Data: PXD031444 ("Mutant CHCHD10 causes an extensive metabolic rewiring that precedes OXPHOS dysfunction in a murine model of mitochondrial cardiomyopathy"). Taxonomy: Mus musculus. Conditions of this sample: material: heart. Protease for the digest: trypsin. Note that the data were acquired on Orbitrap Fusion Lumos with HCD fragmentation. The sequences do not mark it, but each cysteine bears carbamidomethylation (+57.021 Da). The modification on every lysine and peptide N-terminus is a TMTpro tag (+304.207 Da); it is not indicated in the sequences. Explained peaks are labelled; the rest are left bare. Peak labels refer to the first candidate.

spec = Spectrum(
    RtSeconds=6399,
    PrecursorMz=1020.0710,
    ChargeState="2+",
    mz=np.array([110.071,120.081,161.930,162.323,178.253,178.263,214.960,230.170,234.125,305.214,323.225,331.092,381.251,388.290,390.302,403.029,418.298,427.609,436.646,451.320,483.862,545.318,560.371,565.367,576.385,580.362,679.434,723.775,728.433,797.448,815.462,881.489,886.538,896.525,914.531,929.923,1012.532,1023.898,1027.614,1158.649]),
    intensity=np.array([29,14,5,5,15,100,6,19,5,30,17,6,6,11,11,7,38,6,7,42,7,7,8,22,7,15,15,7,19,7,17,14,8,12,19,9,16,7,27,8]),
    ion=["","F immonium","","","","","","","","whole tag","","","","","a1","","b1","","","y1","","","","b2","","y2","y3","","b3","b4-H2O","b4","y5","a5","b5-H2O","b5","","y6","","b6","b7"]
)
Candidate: LFYSVLMSDVEK
Confidence: confident, 99%
Other possibilities: none
Calculated mass: 2038.1306 Da
Share of listed intensity explained: 53%
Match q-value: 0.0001
Organism: Mus musculus